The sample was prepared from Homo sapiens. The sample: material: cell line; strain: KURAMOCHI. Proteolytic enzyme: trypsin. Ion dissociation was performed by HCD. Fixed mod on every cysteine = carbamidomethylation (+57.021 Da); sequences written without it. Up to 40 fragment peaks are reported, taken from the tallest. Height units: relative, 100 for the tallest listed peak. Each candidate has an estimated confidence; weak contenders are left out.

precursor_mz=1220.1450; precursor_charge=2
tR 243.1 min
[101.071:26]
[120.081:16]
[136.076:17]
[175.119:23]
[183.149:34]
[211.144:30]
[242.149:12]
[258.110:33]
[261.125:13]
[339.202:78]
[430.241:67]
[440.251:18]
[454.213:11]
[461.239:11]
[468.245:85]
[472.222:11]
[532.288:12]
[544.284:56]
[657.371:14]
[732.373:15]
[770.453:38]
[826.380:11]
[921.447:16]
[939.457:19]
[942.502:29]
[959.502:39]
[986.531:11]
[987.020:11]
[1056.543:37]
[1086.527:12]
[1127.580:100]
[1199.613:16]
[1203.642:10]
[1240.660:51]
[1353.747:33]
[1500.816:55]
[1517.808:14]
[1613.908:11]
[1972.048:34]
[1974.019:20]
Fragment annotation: 101.071 is Q immonium, 120.081 is F immonium, 175.119 is y1, 183.149 is a2, 211.144 is b2, 242.149 is int. LQ, 258.110 is int. QE, 339.202 is b3, 430.241 is y4, 440.251 is a4, 468.245 is b4, 472.222 is int. PCTI, 544.284 is y5, 657.371 is y6, 732.373 is int. PCTIFL, 770.453 is y7, 826.380 is b7, 921.447 is b8-18, 939.457 is b8, 942.502 is y9, 1056.543 is y10, 1086.527 is b9, 1127.580 is y11, 1199.613 is b10, 1240.660 is y12, 1353.747 is y13, 1500.816 is y14, 1613.908 is y15, 1972.048 is y18
Proposed peptide: PLQEPCTIFLIANGDLINPASR
ID confidence: 99%
Precursor error: +5.2 ppm; Intensity explained: 85%; Backbone bonds with an ion: 15 of 21; Protein match: Doublecortin domain-containing protein 2 (DCDC2, Q9UHG0); Location: 134-155; Taxon: Homo sapiens; Precursor neutral mass: 2438.275 Da; Residues the ladder does not order: P1-L2, P5-T7, G14-D15, P19-S21